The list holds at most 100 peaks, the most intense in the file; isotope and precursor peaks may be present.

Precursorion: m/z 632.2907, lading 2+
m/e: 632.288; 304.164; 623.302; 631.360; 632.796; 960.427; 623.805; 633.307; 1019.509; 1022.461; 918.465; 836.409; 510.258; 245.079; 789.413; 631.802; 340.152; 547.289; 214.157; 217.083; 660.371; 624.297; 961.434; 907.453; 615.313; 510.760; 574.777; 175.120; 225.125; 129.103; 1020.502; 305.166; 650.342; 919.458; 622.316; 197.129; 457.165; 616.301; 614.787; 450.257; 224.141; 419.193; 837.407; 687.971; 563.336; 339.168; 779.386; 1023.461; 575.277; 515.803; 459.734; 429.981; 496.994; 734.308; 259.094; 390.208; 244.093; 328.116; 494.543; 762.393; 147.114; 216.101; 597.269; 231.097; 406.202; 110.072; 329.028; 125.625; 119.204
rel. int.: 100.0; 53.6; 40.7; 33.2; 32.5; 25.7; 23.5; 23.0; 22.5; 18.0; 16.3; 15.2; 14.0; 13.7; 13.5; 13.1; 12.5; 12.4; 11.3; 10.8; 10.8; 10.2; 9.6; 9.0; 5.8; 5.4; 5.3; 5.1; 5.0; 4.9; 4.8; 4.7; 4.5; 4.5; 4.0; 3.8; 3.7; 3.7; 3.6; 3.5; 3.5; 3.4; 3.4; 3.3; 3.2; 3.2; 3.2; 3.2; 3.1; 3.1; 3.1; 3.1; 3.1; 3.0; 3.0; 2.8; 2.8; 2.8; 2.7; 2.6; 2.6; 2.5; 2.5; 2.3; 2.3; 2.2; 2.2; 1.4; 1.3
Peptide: N[Deamidated]ETEEIKDER, probability 99%
PTMs: deamidation on N1
Error: +3.3 ppm
Share of listed intensity explained: 35%
Taxon: Homo sapiens
Measured neutral mass: 1262.567 Da
Ion assignments:
304.164	y2
960.427	b8
1019.509	y8
918.465	y7
510.258	y8++
245.079	b2
789.413	y6
547.289	y4
217.083	a2
660.371	y5
961.434	b8 isotope
510.760	y8++ isotope
574.777	y9++
175.120	y1
305.166	y2 isotope
457.165	b4-H2O
419.193	y3
575.277	y9++ isotope
459.734	y7++
259.094	int(EE)
328.116	b3-H2O
231.097	int(ET)

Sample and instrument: Taxonomy: Homo sapiens. The fragmentation method was HCD.